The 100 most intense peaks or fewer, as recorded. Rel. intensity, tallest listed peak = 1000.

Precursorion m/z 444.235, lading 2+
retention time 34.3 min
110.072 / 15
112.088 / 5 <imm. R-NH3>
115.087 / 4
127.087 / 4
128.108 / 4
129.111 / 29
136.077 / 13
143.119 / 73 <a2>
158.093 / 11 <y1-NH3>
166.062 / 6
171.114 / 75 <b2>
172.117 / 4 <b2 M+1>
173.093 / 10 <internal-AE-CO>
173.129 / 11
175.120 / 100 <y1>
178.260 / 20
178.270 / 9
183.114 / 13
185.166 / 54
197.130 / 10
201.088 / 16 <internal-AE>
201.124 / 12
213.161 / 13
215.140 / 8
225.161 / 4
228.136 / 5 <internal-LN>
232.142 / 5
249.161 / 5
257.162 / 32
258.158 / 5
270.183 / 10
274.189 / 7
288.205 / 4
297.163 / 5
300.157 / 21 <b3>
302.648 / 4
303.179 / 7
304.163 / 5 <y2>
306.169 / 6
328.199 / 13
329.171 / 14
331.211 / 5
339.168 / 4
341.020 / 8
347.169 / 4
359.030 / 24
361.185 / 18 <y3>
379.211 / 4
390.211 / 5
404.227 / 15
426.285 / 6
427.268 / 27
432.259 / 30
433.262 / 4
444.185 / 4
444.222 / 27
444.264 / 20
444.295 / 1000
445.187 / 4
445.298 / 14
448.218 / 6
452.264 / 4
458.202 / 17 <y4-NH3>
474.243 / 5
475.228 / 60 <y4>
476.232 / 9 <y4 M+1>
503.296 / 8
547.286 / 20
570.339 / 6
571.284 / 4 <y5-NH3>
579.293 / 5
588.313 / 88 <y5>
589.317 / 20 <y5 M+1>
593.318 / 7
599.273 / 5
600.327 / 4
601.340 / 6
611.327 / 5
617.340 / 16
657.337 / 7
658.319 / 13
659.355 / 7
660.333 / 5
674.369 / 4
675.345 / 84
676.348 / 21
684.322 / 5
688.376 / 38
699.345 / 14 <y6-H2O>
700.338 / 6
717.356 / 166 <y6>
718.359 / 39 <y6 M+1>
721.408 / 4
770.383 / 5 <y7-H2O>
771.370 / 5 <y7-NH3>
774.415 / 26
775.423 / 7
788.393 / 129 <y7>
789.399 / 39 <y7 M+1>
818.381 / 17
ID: VAELNGER
Confidence: 99%
Formula: C36H62N12O14
Monoisotopic mass: 886.4508 Da
Backbone bonds with an ion: 7 of 7
Protein: Adenylate cyclase protein (cyaA, Q2K038)
Organism: Rhizobium etli
Neutral mass: 886.455 Da

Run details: The specimen is from Rhizobium etli CFN 42. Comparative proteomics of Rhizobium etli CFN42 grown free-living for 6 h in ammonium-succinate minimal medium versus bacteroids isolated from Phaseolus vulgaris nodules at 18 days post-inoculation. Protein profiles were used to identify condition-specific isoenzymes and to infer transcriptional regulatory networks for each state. Recorded for this sample: strain: CFN42; material: bacteroids from root nodules; setting: symbiosis with Phaseolus vulgaris; time: 18 days post-inoculation. Enzymatic digestion was performed using trypsin. The measurements used LTQ as the mass spectrometer and HCD for fragmentation.